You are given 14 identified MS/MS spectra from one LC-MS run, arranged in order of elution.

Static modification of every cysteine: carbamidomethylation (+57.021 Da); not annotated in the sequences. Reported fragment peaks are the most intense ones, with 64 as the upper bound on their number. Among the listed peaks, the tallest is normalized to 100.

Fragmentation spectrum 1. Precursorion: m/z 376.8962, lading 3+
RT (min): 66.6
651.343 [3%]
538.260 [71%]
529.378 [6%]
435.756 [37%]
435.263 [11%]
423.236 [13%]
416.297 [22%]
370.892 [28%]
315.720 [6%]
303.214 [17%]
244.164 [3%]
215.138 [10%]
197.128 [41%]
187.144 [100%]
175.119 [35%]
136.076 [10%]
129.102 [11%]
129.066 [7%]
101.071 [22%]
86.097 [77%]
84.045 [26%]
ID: QIQETLIKR, 0.99
Precursor error: +0.5 ppm
Order not fixed by the main ion series: Q1-E4
Assigned peaks:
m/z 187.144: int(TL-28)
m/z 86.097: imm(L/I)
m/z 197.128: int(TL-18)
m/z 435.756: y(7)-17^2
m/z 175.119: y(1)
m/z 370.892: parent-18^3
m/z 84.045: imm(E-18)
m/z 416.297: y(3)
m/z 101.071: a(1)
m/z 303.214: y(2)
m/z 435.263: y(7)-18^2
m/z 215.138: int(TL)
m/z 315.720: y(5)^2
m/z 529.378: y(4)

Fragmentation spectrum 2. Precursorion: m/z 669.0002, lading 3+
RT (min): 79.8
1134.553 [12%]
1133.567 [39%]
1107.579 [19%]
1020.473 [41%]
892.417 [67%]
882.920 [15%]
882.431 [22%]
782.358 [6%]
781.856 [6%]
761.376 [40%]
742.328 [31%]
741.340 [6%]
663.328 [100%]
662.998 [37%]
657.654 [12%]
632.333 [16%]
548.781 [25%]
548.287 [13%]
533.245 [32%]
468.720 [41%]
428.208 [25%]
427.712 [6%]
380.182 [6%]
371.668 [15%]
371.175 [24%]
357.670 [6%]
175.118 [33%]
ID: QLHNEHILQMEEEAKR, 0.99
Precursor error: -3.0 ppm
Order not fixed by the main ion series: Q1-L2, H3-H6, E12-K15
Assigned peaks:
m/z 663.328: parent-17^3
m/z 892.417: y(7)
m/z 1020.473: y(8)
m/z 761.376: y(6)
m/z 1133.567: y(9)
m/z 662.998: parent-18^3
m/z 175.118: y(1)
m/z 742.328: b(6)-17
m/z 548.781: b(9)-17^2
m/z 428.208: b(7)-17^2
m/z 371.175: b(6)-18^2
m/z 882.431: y(14)^2
m/z 632.333: y(5)
m/z 371.668: b(6)-17^2
m/z 548.287: b(9)-18^2
m/z 741.340: b(6)-18
m/z 427.712: b(7)-18^2
m/z 380.182: b(6)^2

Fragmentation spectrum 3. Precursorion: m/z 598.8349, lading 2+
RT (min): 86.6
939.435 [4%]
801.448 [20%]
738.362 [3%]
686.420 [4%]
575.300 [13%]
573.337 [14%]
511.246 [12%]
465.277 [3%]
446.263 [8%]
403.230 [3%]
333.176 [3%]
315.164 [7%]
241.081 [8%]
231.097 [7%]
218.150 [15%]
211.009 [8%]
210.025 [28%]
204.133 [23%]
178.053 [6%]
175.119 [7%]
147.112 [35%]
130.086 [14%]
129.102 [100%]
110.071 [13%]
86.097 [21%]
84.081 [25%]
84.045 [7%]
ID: (pyro)-QGVKDIAVNAAK, 0.99
Precursor error: -0.7 ppm
Order not fixed by the main ion series: Q1-V3, A7-V8, N9-A10
Assigned peaks:
m/z 129.102: y(1)-18
m/z 147.112: y(1)
m/z 84.081: imm(K-17)
m/z 86.097: imm(L/I)
m/z 801.448: y(8)
m/z 218.150: y(2)
m/z 573.337: y(6)
m/z 130.086: y(1)-17
m/z 511.246: b(5)
m/z 84.045: a(1)
m/z 686.420: y(7)
m/z 403.230: y(4)
m/z 465.277: y(9)^2

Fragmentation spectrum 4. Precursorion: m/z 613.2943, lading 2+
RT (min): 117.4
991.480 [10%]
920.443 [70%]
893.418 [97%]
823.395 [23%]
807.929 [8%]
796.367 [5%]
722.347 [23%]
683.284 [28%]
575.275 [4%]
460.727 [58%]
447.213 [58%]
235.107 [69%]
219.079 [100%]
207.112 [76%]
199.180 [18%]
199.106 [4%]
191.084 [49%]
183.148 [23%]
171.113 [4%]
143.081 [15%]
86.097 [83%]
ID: SFAPTFEEAAR, 0.99
Precursor error: -2.8 ppm
Order not fixed by the main ion series: S1-F2, E7-R11
Assigned peaks:
m/z 207.112: a(2)
m/z 920.443: y(8)
m/z 235.107: b(2)
m/z 460.727: y(8)^2
m/z 722.347: y(6)
m/z 823.395: y(7)
m/z 143.081: int(AA)
m/z 991.480: y(9)
m/z 575.275: y(5)
m/z 171.113: int(PT-28)
m/z 199.106: int(PT)

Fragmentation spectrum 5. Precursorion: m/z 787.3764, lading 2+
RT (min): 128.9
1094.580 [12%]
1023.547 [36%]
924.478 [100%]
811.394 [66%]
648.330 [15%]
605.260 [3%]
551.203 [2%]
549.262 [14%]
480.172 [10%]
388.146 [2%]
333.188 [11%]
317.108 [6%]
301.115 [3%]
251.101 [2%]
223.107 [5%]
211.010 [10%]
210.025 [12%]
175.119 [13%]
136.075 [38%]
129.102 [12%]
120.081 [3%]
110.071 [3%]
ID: YSNDAVIYVTDASR, 0.99
Precursor error: -2.4 ppm
Order not fixed by the main ion series: Y1-S2, N3-D4, T10-D11, A12-S13
Assigned peaks:
m/z 924.478: y(8)
m/z 811.394: y(7)
m/z 136.075: imm(Y)
m/z 1023.547: y(9)
m/z 648.330: y(6)
m/z 549.262: y(5)
m/z 175.119: y(1)
m/z 1094.580: y(10)
m/z 333.188: y(3)
m/z 480.172: b(4)
m/z 317.108: int(SND)
m/z 223.107: a(2)
m/z 301.115: int(NDA)
m/z 388.146: int(SNDA)
m/z 251.101: b(2)
m/z 551.203: b(5)

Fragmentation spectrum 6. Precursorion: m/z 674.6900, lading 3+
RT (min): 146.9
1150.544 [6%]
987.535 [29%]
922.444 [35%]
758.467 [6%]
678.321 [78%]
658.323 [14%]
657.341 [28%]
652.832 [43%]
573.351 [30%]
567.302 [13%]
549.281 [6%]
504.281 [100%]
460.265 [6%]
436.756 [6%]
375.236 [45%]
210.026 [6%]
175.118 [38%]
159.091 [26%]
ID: RYTQEPFLDNGKLVWR, 0.99
Precursor error: -0.1 ppm
Order not fixed by the main ion series: R1-Q4, P6-F7, G11-K12, V14-W15
Assigned peaks:
m/z 678.321: b(5)
m/z 175.118: y(1)
m/z 922.444: b(7)
m/z 573.351: y(4)
m/z 987.535: y(8)
m/z 159.091: imm(W)
m/z 549.281: b(4)
m/z 436.756: y(7)^2
m/z 460.265: y(3)
m/z 1150.544: b(9)
m/z 758.467: y(6)

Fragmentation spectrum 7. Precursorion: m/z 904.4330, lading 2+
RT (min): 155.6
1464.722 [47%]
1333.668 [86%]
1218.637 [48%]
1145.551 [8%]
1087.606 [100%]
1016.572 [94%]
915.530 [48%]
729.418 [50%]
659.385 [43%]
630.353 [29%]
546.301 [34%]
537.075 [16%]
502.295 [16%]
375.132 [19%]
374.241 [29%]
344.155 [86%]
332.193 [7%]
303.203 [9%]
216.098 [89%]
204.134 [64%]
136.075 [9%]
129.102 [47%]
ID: SQQMDMATSVVQQAVGK, 0.99
Precursor error: -5.0 ppm
Order not fixed by the main ion series: S1-Q2, S9-V10, G16-K17
Assigned peaks:
m/z 1087.606: y(11)
m/z 1016.572: y(10)
m/z 216.098: b(2)
m/z 344.155: b(3)
m/z 1333.668: y(13)
m/z 204.134: y(2)
m/z 729.418: y(7)
m/z 915.530: y(9)
m/z 1218.637: y(12)
m/z 129.102: y(1)-18
m/z 1464.722: y(14)
m/z 374.241: y(4)
m/z 630.353: y(6)
m/z 375.132: int(QMD)
m/z 502.295: y(5)
m/z 303.203: y(3)

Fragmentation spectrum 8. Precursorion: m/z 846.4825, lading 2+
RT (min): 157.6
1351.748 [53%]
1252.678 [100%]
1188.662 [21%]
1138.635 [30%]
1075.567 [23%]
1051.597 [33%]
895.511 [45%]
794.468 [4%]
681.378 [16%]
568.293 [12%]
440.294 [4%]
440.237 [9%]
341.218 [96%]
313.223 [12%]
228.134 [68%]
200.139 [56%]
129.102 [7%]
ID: NLLVNSGVTLLQGHAR, 0.99
Precursor error: +1.5 ppm
Order not fixed by the main ion series: N1-L2, G7-V8, G13-R16
Assigned peaks:
m/z 1252.678: y(12)
m/z 341.218: b(3)
m/z 228.134: b(2)
m/z 200.139: a(2)
m/z 1351.748: y(13)
m/z 895.511: y(8)
m/z 1051.597: y(10)
m/z 1138.635: y(11)
m/z 681.378: y(6)
m/z 313.223: a(3)
m/z 568.293: y(5)
m/z 440.237: y(4)
m/z 794.468: y(7)

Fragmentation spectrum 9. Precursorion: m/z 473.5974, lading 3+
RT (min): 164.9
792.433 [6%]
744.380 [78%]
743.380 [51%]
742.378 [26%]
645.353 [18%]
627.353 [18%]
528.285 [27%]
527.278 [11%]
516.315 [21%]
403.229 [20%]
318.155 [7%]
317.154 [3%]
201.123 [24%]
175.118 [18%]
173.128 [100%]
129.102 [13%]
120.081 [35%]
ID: VNKWVFEIVER, 0.99
Precursor error: -1.0 ppm
Order not fixed by the main ion series: V1-W4, V9-E10
Assigned peaks:
m/z 120.081: imm(F)
m/z 528.285: b(4)
m/z 516.315: y(4)
m/z 403.229: y(3)
m/z 645.353: y(5)
m/z 175.118: y(1)
m/z 627.353: b(5)
m/z 792.433: y(6)

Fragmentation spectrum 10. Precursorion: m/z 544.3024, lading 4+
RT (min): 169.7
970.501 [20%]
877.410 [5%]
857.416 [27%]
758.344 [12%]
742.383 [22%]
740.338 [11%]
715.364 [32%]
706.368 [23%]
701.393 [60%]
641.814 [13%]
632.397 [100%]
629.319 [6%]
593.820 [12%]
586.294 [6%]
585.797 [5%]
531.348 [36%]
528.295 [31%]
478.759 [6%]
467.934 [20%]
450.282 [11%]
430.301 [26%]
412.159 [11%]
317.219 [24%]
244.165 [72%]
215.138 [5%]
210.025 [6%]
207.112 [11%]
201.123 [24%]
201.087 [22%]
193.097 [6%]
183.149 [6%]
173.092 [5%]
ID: VKESDRIQVMADGLTTLGIK, 0.90
Precursor error: +1.3 ppm
Order not fixed by the main ion series: V1-R6, I7-Q8, A11-L14, G18-K20
Assigned peaks:
m/z 632.397: y(6)
m/z 531.348: y(5)
m/z 715.364: b(6)
m/z 528.295: b(9)^2
m/z 430.301: y(4)
m/z 317.219: y(3)
m/z 593.820: b(10)^2
m/z 478.759: b(8)^2

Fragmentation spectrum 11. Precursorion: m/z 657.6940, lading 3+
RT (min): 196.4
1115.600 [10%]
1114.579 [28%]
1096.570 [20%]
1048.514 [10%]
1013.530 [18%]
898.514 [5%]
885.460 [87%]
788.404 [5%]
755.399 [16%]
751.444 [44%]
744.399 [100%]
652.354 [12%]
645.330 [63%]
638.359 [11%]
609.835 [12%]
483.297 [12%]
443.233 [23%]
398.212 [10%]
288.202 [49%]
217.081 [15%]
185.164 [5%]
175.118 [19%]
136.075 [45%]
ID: DGVRPIIFDTIVNQDIR, 0.99
Precursor error: +0.8 ppm
Order not fixed by the main ion series: D1-I6, N13-D15
Assigned peaks:
m/z 744.399: y(6)
m/z 645.330: y(5)
m/z 288.202: y(2)
m/z 751.444: b(7)
m/z 1114.579: b(10)
m/z 1096.570: b(10)-18
m/z 175.118: y(1)
m/z 1013.530: b(9)
m/z 217.081: int(DT)
m/z 638.359: b(6)
m/z 898.514: b(8)

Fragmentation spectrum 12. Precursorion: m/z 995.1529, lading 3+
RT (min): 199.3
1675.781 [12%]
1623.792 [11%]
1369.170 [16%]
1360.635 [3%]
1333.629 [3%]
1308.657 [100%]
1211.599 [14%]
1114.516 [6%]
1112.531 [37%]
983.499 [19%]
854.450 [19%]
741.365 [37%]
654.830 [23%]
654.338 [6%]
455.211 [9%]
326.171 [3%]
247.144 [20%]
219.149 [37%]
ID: FVAGGNQSGEDKAVSDLPVEEISFNFAR, 0.90
Precursor error: +0.3 ppm
Order not fixed by the main ion series: F1-V2, G4-V14, S15-L17, F24-R28
Assigned peaks:
m/z 1308.657: y(11)
m/z 1112.531: y(9)
m/z 219.149: a(2)
m/z 741.365: y(6)
m/z 654.830: y(11)^2
m/z 247.144: b(2)
m/z 854.450: y(7)
m/z 983.499: y(8)
m/z 1369.170: y(26)^2
m/z 1211.599: y(10)
m/z 1675.781: b(17)
m/z 1623.792: y(14)
m/z 455.211: int(PVEE)
m/z 654.338: y(5)
m/z 326.171: int(DLP)
m/z 1360.635: b(14)
m/z 1333.629: y(25)^2

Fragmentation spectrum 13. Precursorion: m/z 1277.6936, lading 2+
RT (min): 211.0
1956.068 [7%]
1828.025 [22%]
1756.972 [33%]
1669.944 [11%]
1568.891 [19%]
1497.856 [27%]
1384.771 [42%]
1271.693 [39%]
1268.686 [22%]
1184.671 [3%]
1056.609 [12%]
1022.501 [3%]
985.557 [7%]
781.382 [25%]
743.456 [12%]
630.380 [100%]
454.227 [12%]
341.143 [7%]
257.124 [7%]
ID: QQTLQQASTAILSQANQLPSSVLK, 0.99
Precursor error: -1.4 ppm
Order not fixed by the main ion series: T3-Q5, N16-Q17, P19-K24
Assigned peaks:
m/z 630.380: y(6)
m/z 1384.771: y(13)
m/z 1271.693: y(12)
m/z 1756.972: y(17)
m/z 1497.856: y(14)
m/z 781.382: b(7)-17
m/z 1268.686: parent-18^2
m/z 1828.025: y(18)
m/z 1568.891: y(15)
m/z 454.227: b(4)-17
m/z 1056.609: y(10)
m/z 743.456: y(7)
m/z 1669.944: y(16)
m/z 341.143: b(3)-17
m/z 1956.068: y(19)
m/z 985.557: y(9)
m/z 257.124: b(2)
m/z 1184.671: y(11)

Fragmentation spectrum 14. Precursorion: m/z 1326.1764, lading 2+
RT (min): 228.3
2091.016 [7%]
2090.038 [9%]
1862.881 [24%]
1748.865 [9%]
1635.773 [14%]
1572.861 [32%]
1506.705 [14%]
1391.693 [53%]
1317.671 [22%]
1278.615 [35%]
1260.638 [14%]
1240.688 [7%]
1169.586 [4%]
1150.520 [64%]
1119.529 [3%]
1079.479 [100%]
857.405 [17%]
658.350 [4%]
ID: ISITFGGINLEDIKAPECFEIER, 0.90
Precursor error: +2.6 ppm
Order not fixed by the main ion series: I1-I3, T4-F5, G6-I8, P16-R23
Assigned peaks:
m/z 1079.479: y(8)
m/z 1150.520: y(9)
m/z 1391.693: y(11)
m/z 1278.615: y(10)
m/z 1572.861: b(15)
m/z 1862.881: y(15)
m/z 1317.671: parent-17^2
m/z 1635.773: y(13)
m/z 1506.705: y(12)
m/z 1260.638: b(12)
m/z 2090.038: y(18)
m/z 1748.865: y(14)
m/z 658.350: b(7)-18
m/z 1169.586: y(20)^2

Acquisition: Sample species: Pseudomonas putida KT2440. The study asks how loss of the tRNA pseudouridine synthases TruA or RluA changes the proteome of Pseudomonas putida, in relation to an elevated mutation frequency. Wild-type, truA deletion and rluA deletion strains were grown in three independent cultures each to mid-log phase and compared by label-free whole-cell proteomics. Digestion: trypsin. Instrument: LTQ Orbitrap XL.